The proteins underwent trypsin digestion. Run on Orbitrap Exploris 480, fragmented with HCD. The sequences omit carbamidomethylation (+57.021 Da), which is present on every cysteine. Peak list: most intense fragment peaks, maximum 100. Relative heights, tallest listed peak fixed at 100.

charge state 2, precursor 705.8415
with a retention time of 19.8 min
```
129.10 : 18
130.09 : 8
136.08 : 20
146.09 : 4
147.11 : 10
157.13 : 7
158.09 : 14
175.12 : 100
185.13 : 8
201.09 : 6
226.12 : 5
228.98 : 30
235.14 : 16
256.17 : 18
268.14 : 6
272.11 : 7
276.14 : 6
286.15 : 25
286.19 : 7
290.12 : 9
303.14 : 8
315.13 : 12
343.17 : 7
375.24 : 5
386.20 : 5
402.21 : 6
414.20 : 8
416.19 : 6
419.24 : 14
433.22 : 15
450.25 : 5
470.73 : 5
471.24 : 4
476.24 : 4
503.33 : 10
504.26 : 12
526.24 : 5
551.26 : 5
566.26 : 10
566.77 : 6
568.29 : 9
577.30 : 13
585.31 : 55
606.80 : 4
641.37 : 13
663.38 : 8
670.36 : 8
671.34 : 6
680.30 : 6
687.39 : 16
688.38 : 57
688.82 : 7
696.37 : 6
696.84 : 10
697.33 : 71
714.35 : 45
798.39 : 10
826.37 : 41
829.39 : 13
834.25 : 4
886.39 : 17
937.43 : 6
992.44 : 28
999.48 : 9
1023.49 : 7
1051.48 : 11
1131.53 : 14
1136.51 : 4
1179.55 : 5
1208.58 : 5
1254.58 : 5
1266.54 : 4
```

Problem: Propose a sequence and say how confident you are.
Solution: VYRYDEPQQGR (secure, 99%)

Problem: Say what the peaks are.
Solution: 175.12 = y1+; 697.33 = b5+; 585.31 = y5+; 714.35 = y6+; 826.37 = b6+; 992.44 = y8+; 136.08 = Imm-Y; 235.14 = a2+; 1131.53 = y9-NH3+; 158.09 = y1-NH3+; 419.24 = b3+; 829.39 = y7+; 1051.48 = b8+; 566.26 = y9-NH3++; 696.84 = precursor-H2O++; 568.29 = y5-NH3+; 1023.49 = a8+; 343.17 = y3-NH3+; 402.21 = b3-NH3+; 680.30 = b5-NH3+; 226.12 = internal PQ; 1179.55 = b9+; 526.24 = b8++
Another precursor seems to contribute: AENVIHASDAEEK/2 at m/z 706.84, with 147.11 = y1+; 201.09 = b2+; 315.13 = b3+; 414.20 = b4+; 886.39 = y8+; 937.43 = b9+; 999.48 = y9+